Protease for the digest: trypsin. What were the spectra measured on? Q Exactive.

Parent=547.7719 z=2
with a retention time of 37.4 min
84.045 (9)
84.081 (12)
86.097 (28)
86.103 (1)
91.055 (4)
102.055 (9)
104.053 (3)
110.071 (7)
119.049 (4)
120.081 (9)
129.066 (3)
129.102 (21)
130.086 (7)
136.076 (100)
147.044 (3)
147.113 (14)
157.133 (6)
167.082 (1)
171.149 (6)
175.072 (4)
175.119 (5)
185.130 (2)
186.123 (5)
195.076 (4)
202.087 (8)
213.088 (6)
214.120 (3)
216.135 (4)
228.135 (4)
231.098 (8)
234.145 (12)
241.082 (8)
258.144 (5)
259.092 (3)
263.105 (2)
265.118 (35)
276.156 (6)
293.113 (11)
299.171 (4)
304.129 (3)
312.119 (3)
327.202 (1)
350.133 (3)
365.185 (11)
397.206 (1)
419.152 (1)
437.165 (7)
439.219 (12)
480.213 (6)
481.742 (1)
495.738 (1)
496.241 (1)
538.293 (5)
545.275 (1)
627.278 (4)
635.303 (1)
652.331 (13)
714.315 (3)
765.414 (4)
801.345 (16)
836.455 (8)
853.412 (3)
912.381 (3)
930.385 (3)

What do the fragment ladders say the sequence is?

The precursor is at m/z 547.7719, its charge is 2+, and its neutral mass is 1093.529 Da.

y series, read from the C-terminus, beginning at water plus a proton (19.018):
y1 147.113: +128.095 = K
y2 276.156: +129.043 = E
y3 439.219: +163.063 = Y
y4 538.293: +99.074 = V
y5 652.331: +114.038 = N
y6 765.414: +113.083 = L/I
y7 836.455: +71.041 = A
Remainder from the last y ion to MH+: 258.08 = a gap consistent with E + E

Together the steps give [258.08 Da]ALNVYEK, with each open stretch written as its mass. Read L as L or I.

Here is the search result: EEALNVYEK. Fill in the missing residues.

Gap 258.08 -> EE (258.085)
The peptide's calculated mass is 1093.529 Da.

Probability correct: 0.99
Peak annotations:
immonium E-H2O	84.045
immonium K-NH3	84.081
immonium L/I	86.097
a1	102.055
y1-H2O	129.102
y1-NH3	130.086
immonium Y	136.076
y1	147.113
int(AL-CO)	157.133
int(AL)	185.130
int(NV-CO)	186.123
int(NV)	214.120
int(LN)	228.135
a2	231.098
b2-H2O	241.082
y2-H2O	258.144
b2	259.092
y2	276.156
int(ALN)	299.171
b3-H2O	312.119
int(LNV)	327.202
y3	439.219
y4	538.293
y5-NH3	635.303
y5	652.331
y6	765.414
y7	836.455
Probably co-isolated: YESSFDMSK (2+), giving y2 234.145, b2 293.113, y3 365.185, y4 480.213, y5 627.278, y6 714.315, y7 801.345, y8 930.385